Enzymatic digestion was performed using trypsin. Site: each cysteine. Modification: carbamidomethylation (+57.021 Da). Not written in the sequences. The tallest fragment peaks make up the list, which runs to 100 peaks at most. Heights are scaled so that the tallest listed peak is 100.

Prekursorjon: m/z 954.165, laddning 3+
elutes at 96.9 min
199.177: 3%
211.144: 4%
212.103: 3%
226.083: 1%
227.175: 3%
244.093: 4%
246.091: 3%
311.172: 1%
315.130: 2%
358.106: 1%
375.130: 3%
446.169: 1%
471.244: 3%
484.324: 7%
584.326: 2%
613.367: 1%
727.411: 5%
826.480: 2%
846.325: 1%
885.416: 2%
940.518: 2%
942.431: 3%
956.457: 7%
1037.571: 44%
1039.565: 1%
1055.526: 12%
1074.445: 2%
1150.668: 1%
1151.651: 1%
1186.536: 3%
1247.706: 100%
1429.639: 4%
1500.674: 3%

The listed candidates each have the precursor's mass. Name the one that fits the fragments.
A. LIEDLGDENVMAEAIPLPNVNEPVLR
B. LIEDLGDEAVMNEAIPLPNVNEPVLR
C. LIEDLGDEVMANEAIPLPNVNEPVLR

B. The number of matched b and y ions is 14 for A, 16 for B and 14 for C.

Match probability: 99%
Ion assignments:
199.177	a2
211.144	internal IP
212.103	internal PN
226.083	internal NE-H2O
227.175	b2
244.093	internal NE
246.091	internal MN
311.172	internal PNV
315.130	internal NEA
375.130	internal MNE
446.169	internal MNEA
471.244	b4
484.324	y4
584.326	b5
613.367	y5
727.411	y6
826.480	y7
885.416	b8
940.518	y8
956.457	b9
1037.571	y9
1055.526	b10
1150.668	y10
1247.706	y11
1429.639	b13
1500.674	b14